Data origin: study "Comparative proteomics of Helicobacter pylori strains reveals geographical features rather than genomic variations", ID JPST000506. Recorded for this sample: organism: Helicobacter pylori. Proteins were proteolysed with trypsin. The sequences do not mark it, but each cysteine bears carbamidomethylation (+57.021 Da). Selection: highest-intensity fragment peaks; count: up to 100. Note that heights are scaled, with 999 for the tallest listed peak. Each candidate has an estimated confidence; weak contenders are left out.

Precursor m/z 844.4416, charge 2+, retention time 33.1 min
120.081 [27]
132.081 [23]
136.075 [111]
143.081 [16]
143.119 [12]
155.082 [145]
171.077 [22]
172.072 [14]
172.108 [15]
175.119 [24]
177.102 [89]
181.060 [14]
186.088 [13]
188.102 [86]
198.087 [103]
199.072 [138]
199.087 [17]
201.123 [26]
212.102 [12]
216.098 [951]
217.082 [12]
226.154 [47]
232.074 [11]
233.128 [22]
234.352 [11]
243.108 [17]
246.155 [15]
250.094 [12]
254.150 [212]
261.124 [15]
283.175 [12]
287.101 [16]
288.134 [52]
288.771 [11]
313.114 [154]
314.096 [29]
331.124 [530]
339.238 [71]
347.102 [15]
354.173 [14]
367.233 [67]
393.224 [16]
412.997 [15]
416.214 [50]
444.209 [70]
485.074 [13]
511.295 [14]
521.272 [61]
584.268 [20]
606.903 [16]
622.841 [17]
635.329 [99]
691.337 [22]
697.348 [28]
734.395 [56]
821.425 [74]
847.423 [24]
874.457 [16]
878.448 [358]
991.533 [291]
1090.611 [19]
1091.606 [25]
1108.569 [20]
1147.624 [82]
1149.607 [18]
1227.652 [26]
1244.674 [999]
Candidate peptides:
* NTDIPGVIGSVGNAFAR: 99%
Formula: C73H118N22O24
Mass error: -0.2 ppm
Matched intensity: 83%
Bonds covered: 12 of 16
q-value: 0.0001
Observed mass: 1686.869 Da
Annotation:
* 120.08 = imm. F
* 155.08 = int PG
* 172.07 = int GN
* 175.12 = y1
* 186.09 = int NA
* 188.10 = a2
* 198.09 = b2-H2O
* 199.07 = b2-NH3
* 216.10 = b2
* 217.08 = int TD
* 243.11 = int GNA
* 246.16 = y2
* 254.15 = int PGV
* 313.11 = b3-H2O
* 314.10 = b3-NH3
* 331.12 = b3
* 367.23 = int IPGV
* 393.22 = y3
* 416.21 = a4
* 444.21 = b4
* 622.84 = y13^2+
* 635.33 = y6
* 697.35 = b7
* 734.40 = y7
* 821.43 = y8
* 878.45 = y9
* 991.53 = y10
* 1147.62 = y12
* 1227.65 = y13-NH3
* 1244.67 = y13